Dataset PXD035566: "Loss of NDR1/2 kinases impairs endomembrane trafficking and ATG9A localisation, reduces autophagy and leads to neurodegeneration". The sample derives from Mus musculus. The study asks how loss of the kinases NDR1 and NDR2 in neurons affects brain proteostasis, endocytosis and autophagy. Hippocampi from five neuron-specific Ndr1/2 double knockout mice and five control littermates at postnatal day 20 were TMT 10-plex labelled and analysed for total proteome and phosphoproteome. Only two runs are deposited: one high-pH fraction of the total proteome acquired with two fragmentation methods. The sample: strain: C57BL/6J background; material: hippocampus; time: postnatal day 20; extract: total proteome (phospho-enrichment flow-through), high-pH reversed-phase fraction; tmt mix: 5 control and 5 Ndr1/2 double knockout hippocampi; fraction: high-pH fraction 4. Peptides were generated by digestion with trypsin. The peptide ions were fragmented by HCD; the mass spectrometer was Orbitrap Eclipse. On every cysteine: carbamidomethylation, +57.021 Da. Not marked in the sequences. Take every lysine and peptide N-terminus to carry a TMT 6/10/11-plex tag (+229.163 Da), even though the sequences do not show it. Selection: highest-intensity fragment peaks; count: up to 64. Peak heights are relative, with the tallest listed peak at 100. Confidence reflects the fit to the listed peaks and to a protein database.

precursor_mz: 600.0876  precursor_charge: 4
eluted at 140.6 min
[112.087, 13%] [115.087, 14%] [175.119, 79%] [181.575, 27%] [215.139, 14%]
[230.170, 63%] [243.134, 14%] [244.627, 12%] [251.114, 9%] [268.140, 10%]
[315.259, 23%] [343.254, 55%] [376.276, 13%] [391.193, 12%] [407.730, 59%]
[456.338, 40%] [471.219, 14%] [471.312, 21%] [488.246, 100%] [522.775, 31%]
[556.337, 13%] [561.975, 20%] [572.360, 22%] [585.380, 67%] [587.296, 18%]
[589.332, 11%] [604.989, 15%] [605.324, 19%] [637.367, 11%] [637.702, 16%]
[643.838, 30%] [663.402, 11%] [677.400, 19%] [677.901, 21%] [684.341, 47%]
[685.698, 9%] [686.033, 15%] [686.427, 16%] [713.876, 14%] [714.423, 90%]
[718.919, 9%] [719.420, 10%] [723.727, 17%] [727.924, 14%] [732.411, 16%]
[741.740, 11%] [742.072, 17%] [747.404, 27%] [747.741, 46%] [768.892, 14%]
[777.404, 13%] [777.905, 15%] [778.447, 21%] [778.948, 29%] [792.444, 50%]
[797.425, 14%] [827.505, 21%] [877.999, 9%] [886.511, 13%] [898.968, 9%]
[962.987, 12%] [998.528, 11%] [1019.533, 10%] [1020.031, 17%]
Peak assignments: y1 = 175.119, y3 = 391.193, y4 = 488.246, y4++ = 244.627, y7++ = 407.730, y9++ = 522.775, y10++ = 587.296, y11++ = 643.838, y14+++ = 561.975, y15+++ = 604.989, y17+++ = 685.698, b1 = 343.254, b2 = 456.338, b3 = 585.380, b4 = 714.423, b5 = 827.505, b7++ = 556.337, b9++ = 677.400, b10++ = 727.924, b11++ = 792.444, b14+++ = 637.367, b17+++ = 741.740, y4-NH3 = 471.219, y6-NH3 = 684.341, y7-NH3 = 797.425, y13-NH3++ = 777.404, y16-NH3++ = 962.987, y17-NH3++ = 1019.533, b10-H2O++ = 718.919, a1 = 315.259, a4 = 686.427, LE-CO internal = 215.139, LE internal = 243.134, imm R-NH3 = 112.087, intact tag = 230.170, y15+++ 13C = 605.324, b14+++ 13C = 637.702, b9++ 13C = 677.901, y17+++ 13C = 686.033, b10-H2O++ 13C = 719.420, b17+++ 13C = 742.072, y13-NH3++ 13C = 777.905, y17-NH3++ 13C = 1020.031
Putative IDs:
  LLEELQRLETELGRPSER (prob. 0.99)
Modified residues: only the fixed ones
Calculated monoisotopic mass: 2396.3226 Da
Bond coverage: 13 of 17
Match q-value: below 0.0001
Protein match: Myotubularin-related protein 5 (Sbf1, Q6ZPE2)
Position in protein: 1653-1670
Species: Mus musculus
Order not shown by the fragments: Q6-R7, L12-R14, S16-E17